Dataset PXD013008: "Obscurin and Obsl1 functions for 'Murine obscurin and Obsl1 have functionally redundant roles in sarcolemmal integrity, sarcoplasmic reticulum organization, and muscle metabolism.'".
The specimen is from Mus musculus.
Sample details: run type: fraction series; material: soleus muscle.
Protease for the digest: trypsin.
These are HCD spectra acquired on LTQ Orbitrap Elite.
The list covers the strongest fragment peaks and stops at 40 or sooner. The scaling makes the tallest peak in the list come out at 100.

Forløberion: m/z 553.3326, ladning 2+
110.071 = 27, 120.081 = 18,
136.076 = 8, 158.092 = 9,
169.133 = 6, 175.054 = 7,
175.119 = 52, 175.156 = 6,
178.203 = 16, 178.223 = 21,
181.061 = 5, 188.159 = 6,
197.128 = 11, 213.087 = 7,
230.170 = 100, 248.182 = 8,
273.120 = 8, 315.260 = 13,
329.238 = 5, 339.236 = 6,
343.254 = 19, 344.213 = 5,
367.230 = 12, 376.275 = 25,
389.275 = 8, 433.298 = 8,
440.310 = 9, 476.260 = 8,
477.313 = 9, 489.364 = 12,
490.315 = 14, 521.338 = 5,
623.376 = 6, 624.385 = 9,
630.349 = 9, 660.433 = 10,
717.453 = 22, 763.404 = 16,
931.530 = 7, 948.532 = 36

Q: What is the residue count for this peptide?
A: 8 residues long.

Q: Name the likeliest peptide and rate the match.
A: (tmt)-IFLGGVDR 98%

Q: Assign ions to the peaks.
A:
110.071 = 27 [?], 120.081 = 18 [Imm-F],
136.076 = 8 [?], 158.092 = 9 [y1-NH3],
169.133 = 6 [?], 175.054 = 7 [?],
175.119 = 52 [y1], 175.156 = 6 [?],
178.203 = 16 [?], 178.223 = 21 [?],
181.061 = 5 [?], 188.159 = 6 [?],
197.128 = 11 [?], 213.087 = 7 [?],
230.170 = 100 [cleaved tag], 248.182 = 8 [?],
273.120 = 8 [y2-NH3], 315.260 = 13 [a1],
329.238 = 5 [?], 339.236 = 6 [?],
343.254 = 19 [b1], 344.213 = 5 [?],
367.230 = 12 [?], 376.275 = 25 [?],
389.275 = 8 [?], 433.298 = 8 [?],
440.310 = 9 [?], 476.260 = 8 [?],
477.313 = 9 [?], 489.364 = 12 [?],
490.315 = 14 [b2], 521.338 = 5 [?],
623.376 = 6 [?], 624.385 = 9 [?],
630.349 = 9 [?], 660.433 = 10 [b4],
717.453 = 22 [b5], 763.404 = 16 [y7],
931.530 = 7 [b7], 948.532 = 36 [?]

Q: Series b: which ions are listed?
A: b1, b2, b4, b5 and b7.

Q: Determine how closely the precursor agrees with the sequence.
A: Calc. m/z 553.3320, error +1.1 ppm.

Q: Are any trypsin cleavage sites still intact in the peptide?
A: Missed cleavages: none.